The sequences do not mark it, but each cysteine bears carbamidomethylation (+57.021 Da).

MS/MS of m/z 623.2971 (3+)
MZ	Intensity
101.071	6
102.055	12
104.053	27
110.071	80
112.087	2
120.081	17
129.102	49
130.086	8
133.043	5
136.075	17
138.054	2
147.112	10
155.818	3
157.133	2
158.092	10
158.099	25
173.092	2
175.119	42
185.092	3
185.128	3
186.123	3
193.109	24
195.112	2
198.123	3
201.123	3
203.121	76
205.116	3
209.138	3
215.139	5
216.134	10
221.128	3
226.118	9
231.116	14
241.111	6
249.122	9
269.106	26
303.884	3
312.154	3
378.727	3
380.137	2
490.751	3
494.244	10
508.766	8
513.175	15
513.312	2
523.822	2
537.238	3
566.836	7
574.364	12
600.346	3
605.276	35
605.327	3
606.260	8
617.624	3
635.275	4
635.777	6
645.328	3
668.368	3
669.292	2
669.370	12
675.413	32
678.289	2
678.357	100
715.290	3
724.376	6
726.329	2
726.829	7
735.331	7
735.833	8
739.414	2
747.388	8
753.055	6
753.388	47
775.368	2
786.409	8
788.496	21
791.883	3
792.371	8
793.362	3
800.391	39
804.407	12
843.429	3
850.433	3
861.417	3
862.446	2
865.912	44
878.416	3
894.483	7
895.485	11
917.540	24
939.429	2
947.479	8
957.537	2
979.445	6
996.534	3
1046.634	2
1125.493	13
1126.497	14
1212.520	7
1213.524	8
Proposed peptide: HMEDPLEMERSPQLR
Confidence: 99%
Modified residues: none; Molecular formula: C77H126N24O26S2; Calculated monoisotopic mass: 1866.8717 Da; Cleavages seen: 8 of 14; Taxon: Homo sapiens; Observed mass: 1866.869 Da
Peak assignments: 101.071 -> immonium Q; 102.055 -> immonium E; 104.053 -> immonium M; 110.071 -> immonium H; 112.087 -> immonium R-NH3; 158.092 -> y1-NH3; 175.119 -> y1; 241.111 -> a2; 269.106 -> b2; 378.727 -> y6^2; 380.137 -> b3-H2O; 508.766 -> y8^2; 513.175 -> b4; 513.312 -> y4; 600.346 -> y5; 617.624 -> prec-NH3^3; 678.289 -> b11^2; 678.357 -> y11^2; 739.414 -> y6-NH3; 791.883 -> y13-NH3^2; 800.391 -> y13^2; 865.912 -> y14^2

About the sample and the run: Organism of origin: Homo sapiens. Cleaved with trypsin. MS/MS on Q Exactive, fragmentation by HCD.